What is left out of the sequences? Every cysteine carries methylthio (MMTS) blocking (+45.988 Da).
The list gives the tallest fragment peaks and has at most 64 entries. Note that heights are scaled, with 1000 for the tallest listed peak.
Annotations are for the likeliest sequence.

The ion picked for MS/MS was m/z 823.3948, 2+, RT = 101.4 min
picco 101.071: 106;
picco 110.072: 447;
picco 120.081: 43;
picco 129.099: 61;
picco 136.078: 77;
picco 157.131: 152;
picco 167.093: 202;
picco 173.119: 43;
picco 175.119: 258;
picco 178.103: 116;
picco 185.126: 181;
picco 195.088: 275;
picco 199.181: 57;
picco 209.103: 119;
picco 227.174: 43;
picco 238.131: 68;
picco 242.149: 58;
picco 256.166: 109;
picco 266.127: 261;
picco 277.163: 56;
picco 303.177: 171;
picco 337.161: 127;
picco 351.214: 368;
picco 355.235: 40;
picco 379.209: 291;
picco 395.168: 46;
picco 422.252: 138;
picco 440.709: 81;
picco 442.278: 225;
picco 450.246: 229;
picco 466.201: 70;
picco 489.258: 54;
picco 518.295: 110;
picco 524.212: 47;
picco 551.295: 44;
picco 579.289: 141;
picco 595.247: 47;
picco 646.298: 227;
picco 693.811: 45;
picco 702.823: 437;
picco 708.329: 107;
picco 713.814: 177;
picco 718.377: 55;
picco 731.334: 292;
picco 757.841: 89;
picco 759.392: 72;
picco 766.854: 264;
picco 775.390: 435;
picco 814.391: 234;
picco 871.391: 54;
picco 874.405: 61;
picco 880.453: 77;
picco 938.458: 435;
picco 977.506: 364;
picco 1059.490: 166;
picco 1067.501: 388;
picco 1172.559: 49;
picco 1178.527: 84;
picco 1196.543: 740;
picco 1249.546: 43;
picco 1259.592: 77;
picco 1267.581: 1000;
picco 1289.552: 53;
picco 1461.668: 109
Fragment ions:
| m/z | ion |
|---|---|
| 110.072 | imm(H) |
| 136.078 | imm(Y) |
| 157.131 | a2 |
| 167.093 | int(GH-CO) |
| 175.119 | y1 |
| 185.126 | b2 |
| 195.088 | int(GH) |
| 209.103 | int(HA) |
| 242.149 | b3 |
| 266.127 | int(AGH) |
| 337.161 | int(AGHA) |
| 351.214 | a4 |
| 379.209 | b4 |
| 395.168 | int(GHAE) |
| 422.252 | a5 |
| 450.246 | b5 |
| 518.295 | y4 |
| 551.295 | a6 |
| 579.289 | b6 |
| 702.823 | y12^2 |
| 708.329 | b7 |
| 718.377 | y6 |
| 731.334 | y13^2 |
| 757.841 | y14-H2O^2 |
| 766.854 | y14^2 |
| 775.390 | y7 |
| 814.391 | precursor-H2O^2 |
| 871.391 | b8 |
| 938.458 | y8 |
| 1067.501 | y9 |
| 1178.527 | y10-H2O |
| 1196.543 | y10 |
| 1267.581 | y11 |
| 1461.668 | y13 |
Peptide: IAGHAEEYGAETLER
Est. probability: 99%
Competing matches: none
Modified residues: none | Chemical formula: C70H108N20O26 | Theoretical neutral mass: 1644.7744 Da | Explained intensity: 74% | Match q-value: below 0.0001 | Precursor neutral mass: 1644.775 Da | Residues whose order the peaks leave open: A10-E11, T12-E14

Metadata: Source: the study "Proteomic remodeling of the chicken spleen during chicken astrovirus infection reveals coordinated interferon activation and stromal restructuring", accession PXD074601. Derived from Gallus gallus. Experimental condition: strain: specific-pathogen-free White Leghorn; material: spleen; time: 4 days post-infection. enzyme=trypsin. Acquisition was done on Q Exactive.